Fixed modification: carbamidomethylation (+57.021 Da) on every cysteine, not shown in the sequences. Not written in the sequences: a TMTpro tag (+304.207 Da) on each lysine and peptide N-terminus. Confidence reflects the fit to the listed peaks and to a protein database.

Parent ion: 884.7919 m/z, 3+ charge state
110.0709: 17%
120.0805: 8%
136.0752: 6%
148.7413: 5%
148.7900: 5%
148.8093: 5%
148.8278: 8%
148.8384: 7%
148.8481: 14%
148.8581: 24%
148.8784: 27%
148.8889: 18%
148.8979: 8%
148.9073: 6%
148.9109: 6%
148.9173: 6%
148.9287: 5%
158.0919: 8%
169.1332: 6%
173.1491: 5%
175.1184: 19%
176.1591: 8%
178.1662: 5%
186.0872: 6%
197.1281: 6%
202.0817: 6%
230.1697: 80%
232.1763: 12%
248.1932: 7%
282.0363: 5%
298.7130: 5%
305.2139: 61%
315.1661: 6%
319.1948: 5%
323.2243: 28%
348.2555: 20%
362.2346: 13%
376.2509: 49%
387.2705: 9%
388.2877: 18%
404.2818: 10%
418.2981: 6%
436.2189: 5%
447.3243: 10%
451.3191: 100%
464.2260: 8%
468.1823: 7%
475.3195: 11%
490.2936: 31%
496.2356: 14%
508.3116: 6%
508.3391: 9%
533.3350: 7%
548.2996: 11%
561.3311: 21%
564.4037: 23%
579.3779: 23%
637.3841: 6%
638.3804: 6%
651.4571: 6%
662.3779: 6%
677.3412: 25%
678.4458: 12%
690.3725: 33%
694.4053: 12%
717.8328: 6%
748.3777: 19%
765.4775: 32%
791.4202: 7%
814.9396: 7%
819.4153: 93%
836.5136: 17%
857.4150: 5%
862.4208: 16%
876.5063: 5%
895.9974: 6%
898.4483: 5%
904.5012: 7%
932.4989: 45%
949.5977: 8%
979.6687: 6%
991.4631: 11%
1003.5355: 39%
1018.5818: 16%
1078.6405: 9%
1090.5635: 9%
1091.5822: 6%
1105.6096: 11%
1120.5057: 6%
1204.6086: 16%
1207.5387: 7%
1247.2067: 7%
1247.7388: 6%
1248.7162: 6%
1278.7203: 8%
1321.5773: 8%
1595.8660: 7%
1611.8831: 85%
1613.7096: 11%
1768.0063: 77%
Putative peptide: GGEEANEESNLLSPVQDGAK (prob. 0.99)
Modifications: only the fixed ones
Chemical formula: C99[13C]14H184N26[15N]4O42
Calculated mass: 2651.3535 Da
Precursor mass error: +0.1 ppm
Intensity explained: 22%
Protein match: Inositol 1,4,5-trisphosphate-gated calcium channel ITPR2 (Itpr2, Q9Z329)
Residues: 1148-1167
Organism: Mus musculus
Measured neutral mass: 2651.354 Da
Residues whose order the peaks leave open: G2-E3, P14-Q16, G18-A19
Assignments: 305.2139 tag ion | 362.2346 b1 | 451.3191 y1 | 548.2996 b3 | 579.3779 y3 | 677.3412 b4 | 694.4053 y4 | 748.3777 b5 | 862.4208 b6 | 904.5012 y6-NH3 | 991.4631 b7 | 1018.5818 y7 | 1105.6096 y8 | 1120.5057 b8 | 1207.5387 b9 | 1321.5773 b10

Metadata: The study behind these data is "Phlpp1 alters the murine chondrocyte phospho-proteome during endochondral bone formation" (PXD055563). Sampled organism(s): Mus musculus. Experimental condition: material: chondrocytes; extract: total protein (unenriched); fraction: 02. Protease: trypsin. Which instrument? Orbitrap Fusion Lumos.